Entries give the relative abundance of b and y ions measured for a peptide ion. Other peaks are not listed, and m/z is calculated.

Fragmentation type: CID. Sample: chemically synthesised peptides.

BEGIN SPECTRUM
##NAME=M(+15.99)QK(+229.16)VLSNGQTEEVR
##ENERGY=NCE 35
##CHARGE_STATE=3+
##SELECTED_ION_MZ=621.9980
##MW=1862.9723
266.640 1% y4^2, 274.187 13% y2, 276.101 14% b2, 317.183 38% b3^2, 366.717 86% b4^2,
381.193 3% y6^2, 403.230 11% y3, 409.704 34% y7^2, 423.259 100% b5^2, 466.725 33% y8^2,
510.241 11% y9^2, 523.797 20% b7^2, 532.273 16% y4, 552.308 14% b8^2, 566.783 20% y10^2,
633.359 37% b3, 666.861 11% b10^2, 731.382 8% b11^2, 732.428 12% b4, 761.379 17% y6,
794.946 16% y12^2, 795.903 29% b12^2, 818.400 30% y7, 845.512 25% b5, 858.976 8% y13^2,
932.443 30% y8, 1019.475 80% y9, 1132.559 22% y10, 1231.667 1% b9
END SPECTRUM

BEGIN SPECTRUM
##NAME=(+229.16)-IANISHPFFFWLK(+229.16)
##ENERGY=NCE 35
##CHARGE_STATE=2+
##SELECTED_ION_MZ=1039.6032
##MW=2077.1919
343.254 8% b1, 376.276 15% y1, 414.291 9% b2, 489.360 12% y2, 528.334 29% b3,
555.319 2% b8^2, 628.853 3% b9^2, 641.418 29% b4, 675.439 20% y3, 702.387 8% b10^2,
719.398 2% y9^2, 728.450 35% b5, 795.427 4% b11^2, 822.508 17% y4, 832.961 2% y11^2,
851.969 4% b12^2, 865.509 45% b6, 868.480 10% y12^2, 962.562 8% b7, 969.576 12% y5,
1109.630 6% b8, 1116.644 7% y6, 1213.697 100% y7, 1256.699 9% b9, 1350.756 14% y8,
1403.767 8% b10, 1437.788 22% y9, 1550.872 5% y10, 1589.847 5% b11, 1664.915 4% y11,
1702.931 6% b12, 1735.952 6% y12
END SPECTRUM

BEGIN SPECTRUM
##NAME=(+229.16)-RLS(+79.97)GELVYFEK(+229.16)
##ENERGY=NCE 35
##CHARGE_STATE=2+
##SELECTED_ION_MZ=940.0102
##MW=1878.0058
376.276 48% y1, 386.271 13% b1, 426.713 1% b5^2, 499.355 10% b2, 505.318 11% y2,
532.789 3% b7^2, 607.337 1% y8^2, 614.320 3% b8^2, 652.387 52% y3, 666.354 3% b3,
687.855 4% b9^2, 723.375 8% b4, 747.378 9% y10^2, 752.376 100% b10^2, 815.450 70% y4,
852.418 35% b5, 914.518 30% y5, 965.502 12% b6, 1027.603 33% y6, 1064.570 43% b7,
1156.645 6% y7, 1213.667 81% y8, 1227.634 11% b8, 1374.702 6% b9, 1380.665 12% y9,
1493.749 7% y10, 1503.745 17% b10
END SPECTRUM

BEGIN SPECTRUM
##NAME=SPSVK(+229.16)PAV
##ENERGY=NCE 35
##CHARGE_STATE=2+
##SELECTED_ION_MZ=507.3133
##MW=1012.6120
185.092 3% b2, 189.123 1% y2, 272.124 1% b3, 286.176 62% y3, 322.221 1% y4^2,
364.729 20% b5^2, 371.193 4% b4, 371.755 1% y5^2, 413.255 3% b6^2, 415.271 5% y6^2,
448.774 23% b7^2, 463.797 7% y7^2, 643.434 21% y4, 728.450 100% b5, 742.502 4% y5,
829.534 6% y6
END SPECTRUM